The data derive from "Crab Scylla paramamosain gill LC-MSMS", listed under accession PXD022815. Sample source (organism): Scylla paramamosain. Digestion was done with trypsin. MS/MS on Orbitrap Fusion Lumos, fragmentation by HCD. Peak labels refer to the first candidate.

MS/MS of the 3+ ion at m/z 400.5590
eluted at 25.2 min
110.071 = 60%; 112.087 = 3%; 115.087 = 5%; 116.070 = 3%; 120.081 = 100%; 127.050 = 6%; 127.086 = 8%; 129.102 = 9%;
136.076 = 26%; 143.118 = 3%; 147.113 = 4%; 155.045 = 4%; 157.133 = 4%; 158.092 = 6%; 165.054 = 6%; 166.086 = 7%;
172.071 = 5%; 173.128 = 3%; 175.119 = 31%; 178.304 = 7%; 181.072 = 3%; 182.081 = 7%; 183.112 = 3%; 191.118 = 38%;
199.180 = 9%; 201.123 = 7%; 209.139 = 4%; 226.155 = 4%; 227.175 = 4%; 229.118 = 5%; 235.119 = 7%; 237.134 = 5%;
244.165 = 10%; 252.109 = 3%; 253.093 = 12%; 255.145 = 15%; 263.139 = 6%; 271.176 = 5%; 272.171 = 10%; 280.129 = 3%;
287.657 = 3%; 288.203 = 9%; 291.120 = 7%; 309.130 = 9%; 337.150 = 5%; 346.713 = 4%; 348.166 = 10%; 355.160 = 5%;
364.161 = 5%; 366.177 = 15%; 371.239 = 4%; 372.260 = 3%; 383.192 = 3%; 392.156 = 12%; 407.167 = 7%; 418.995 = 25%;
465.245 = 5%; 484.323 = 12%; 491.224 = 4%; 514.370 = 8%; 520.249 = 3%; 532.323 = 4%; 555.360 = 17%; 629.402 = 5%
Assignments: none made
Match: no reliable match